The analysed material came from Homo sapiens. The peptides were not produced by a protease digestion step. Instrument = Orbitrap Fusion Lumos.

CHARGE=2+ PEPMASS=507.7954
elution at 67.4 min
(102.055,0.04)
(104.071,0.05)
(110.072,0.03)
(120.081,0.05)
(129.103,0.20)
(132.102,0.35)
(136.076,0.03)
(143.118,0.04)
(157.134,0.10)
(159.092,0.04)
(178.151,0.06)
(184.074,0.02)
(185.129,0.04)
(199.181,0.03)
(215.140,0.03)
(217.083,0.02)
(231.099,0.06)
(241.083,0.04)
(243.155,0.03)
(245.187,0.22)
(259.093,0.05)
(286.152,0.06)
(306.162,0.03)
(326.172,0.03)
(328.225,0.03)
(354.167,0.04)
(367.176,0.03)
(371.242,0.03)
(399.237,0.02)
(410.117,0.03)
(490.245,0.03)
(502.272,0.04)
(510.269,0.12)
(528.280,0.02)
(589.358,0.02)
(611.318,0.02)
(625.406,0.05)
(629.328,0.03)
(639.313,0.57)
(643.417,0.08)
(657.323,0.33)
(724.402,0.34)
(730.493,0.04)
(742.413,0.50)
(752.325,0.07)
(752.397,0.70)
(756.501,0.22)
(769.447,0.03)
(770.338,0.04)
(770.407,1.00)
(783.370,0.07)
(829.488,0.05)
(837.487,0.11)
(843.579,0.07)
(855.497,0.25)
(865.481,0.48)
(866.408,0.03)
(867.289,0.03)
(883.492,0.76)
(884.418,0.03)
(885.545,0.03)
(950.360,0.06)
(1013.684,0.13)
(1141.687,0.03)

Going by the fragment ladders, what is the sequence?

Neutral mass 1013.576 Da (precursor m/z 507.7954, 2+).

Start at 19.018 (water plus a proton) and follow the y series from the C-terminus:
y1 132.102: +113.084 = L/I
y2 245.187: +113.085 = L/I
y? 643.417: +398.230 = residues left unassigned
y? 756.501: +113.084 = L/I
y? 885.545: +129.044 = E
Difference between MH+ and the last y ion: 129.04 = E

b ladder, read from the N-terminal end, beginning with a proton (1.007):
b2 259.093: +258.086 = possibly E + E
b4 528.280: +269.187 = a gap, perhaps L/I + R
b5 657.323: +129.043 = E
b6 770.407: +113.084 = L/I
b7 883.492: +113.085 = L/I
From: last b ion; to: whole peptide (MH+ - H2O); difference: 113.08 = L/I

Joining the ladders at b 528.280 and y 643.417: 156.11 = R

The matched peptide is EEIREILL, calculated mass 1013.576 Da. The masses do not tell L from I, so that choice is not read from the ladders.

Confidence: 0.99
Annotated peaks: 102.06 a1; 132.10 y1; 231.10 a2; 241.08 b2-H2O; 245.19 y2; 259.09 b2; 286.15 internal RE; 354.17 b3-H2O; 399.24 internal EIR; 510.27 b4-H2O; 528.28 b4; 625.41 y5-H2O; 629.33 a5; 639.31 b5-H2O; 643.42 y5; 657.32 b5; 742.41 a6; 752.40 b6-H2O; 756.50 y6; 770.41 b6; 855.50 a7; 865.48 b7-H2O; 883.49 b7; 885.55 y7